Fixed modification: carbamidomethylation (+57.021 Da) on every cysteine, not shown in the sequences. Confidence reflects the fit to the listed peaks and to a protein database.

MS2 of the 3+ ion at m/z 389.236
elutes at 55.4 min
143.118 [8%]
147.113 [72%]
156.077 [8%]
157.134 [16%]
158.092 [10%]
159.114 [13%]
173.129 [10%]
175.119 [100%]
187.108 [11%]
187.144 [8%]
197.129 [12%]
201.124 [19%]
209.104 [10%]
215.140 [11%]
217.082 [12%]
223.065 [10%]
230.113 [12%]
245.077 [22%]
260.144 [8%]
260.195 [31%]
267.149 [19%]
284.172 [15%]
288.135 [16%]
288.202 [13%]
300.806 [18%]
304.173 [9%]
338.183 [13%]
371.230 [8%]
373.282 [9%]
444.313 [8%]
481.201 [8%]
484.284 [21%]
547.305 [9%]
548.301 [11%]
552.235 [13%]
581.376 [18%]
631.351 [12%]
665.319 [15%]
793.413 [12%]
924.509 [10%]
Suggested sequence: LKDEVHAILK, probability 0.99
Mods: none; Explained intensity: 27%; Backbone bonds with an ion: 6 of 9; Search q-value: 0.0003; Neutral mass: 1164.686 Da; Stretches of unproven order: L1-K2, D3-V5
Identified fragments:
- y1, 147.113
- y3^2+, 187.144
- y2, 260.195
- y3, 373.282
- y4, 444.313
- int DEVH, 481.201
- y5, 581.376
- b7, 793.413
- y8, 924.509

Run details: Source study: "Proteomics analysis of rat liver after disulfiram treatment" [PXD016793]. Sample source (organism): Rattus norvegicus. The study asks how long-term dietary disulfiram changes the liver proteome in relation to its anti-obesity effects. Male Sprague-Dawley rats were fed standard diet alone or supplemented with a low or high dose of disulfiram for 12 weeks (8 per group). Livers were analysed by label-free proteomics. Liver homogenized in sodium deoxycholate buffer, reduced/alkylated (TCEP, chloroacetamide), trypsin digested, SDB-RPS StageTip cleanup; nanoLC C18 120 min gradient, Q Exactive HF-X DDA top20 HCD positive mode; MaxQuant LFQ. Sample conditions: strain: Sprague-Dawley; material: liver; treatment: none (standard diet alone); dose: 0 mg/kg body weight; medium: standard diet; time: 12 weeks. Protease for the digest: trypsin. Fragmentation by HCD.